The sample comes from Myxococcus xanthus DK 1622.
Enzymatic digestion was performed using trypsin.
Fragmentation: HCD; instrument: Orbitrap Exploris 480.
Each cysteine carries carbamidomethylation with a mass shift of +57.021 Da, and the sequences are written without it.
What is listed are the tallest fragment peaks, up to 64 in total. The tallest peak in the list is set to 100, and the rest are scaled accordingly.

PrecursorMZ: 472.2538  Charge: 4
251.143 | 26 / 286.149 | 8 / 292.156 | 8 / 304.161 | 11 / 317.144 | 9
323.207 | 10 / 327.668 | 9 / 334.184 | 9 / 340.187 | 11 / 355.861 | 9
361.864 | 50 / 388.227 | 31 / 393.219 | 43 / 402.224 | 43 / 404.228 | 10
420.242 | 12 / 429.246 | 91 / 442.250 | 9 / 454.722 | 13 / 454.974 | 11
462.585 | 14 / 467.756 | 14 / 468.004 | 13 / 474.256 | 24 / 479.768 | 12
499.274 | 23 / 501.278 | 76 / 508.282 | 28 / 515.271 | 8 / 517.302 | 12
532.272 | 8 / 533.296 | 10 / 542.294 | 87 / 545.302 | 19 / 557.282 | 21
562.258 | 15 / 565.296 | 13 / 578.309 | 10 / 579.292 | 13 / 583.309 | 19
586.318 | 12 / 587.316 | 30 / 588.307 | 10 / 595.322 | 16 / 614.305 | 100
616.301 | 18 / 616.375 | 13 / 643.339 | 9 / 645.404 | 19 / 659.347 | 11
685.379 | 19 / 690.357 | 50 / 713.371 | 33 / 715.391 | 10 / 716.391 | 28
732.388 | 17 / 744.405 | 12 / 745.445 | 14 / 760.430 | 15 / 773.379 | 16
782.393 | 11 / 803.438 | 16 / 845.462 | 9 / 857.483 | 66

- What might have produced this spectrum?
  RWVDGVSAGTPDTGALRK
Match confidence: almost certain, 99%

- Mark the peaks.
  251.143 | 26 [unknown] / 286.149 | 8 [unknown] / 292.156 | 8 [unknown] / 304.161 | 11 [unknown] / 317.144 | 9 [SAGT internal]
323.207 | 10 [y6++] / 327.668 | 9 [unknown] / 334.184 | 9 [unknown] / 340.187 | 11 [unknown] / 355.861 | 9 [unknown]
361.864 | 50 [unknown] / 388.227 | 31 [unknown] / 393.219 | 43 [unknown] / 402.224 | 43 [unknown] / 404.228 | 10 [unknown]
420.242 | 12 [y8-H2O++] / 429.246 | 91 [y8++] / 442.250 | 9 [b3] / 454.722 | 13 [unknown] / 454.974 | 11 [unknown]
462.585 | 14 [unknown] / 467.756 | 14 [precursor-H2O++++] / 468.004 | 13 [precursor-H2O++++ isotope] / 474.256 | 24 [unknown] / 479.768 | 12 [y9++]
499.274 | 23 [y10-H2O++] / 501.278 | 76 [unknown] / 508.282 | 28 [y10++] / 515.271 | 8 [y16+++] / 517.302 | 12 [unknown]
532.272 | 8 [unknown] / 533.296 | 10 [unknown] / 542.294 | 87 [unknown] / 545.302 | 19 [unknown] / 557.282 | 21 [b4]
562.258 | 15 [unknown] / 565.296 | 13 [unknown] / 578.309 | 10 [y12-H2O++] / 579.292 | 13 [unknown] / 583.309 | 19 [unknown]
586.318 | 12 [unknown] / 587.316 | 30 [y12++] / 588.307 | 10 [unknown] / 595.322 | 16 [unknown] / 614.305 | 100 [b5]
616.301 | 18 [unknown] / 616.375 | 13 [unknown] / 643.339 | 9 [unknown] / 645.404 | 19 [y6] / 659.347 | 11 [unknown]
685.379 | 19 [a6] / 690.357 | 50 [unknown] / 713.371 | 33 [b6] / 715.391 | 10 [unknown] / 716.391 | 28 [unknown]
732.388 | 17 [unknown] / 744.405 | 12 [unknown] / 745.445 | 14 [unknown] / 760.430 | 15 [y7] / 773.379 | 16 [unknown]
782.393 | 11 [b7-H2O] / 803.438 | 16 [unknown] / 845.462 | 9 [unknown] / 857.483 | 66 [y8]

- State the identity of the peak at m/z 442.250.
  Peak at m/z 442.250, assigned b3: the first 3 residues (RWV), charge 1+.

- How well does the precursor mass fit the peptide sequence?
  The deviation from the calculated m/z of 472.2524 is +2.9 ppm.

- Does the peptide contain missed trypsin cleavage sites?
  2, namely after R1 and R17.

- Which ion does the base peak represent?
  At m/z 614.305: b5, corresponding to the first 5 residues (RWVDG), charge 1+.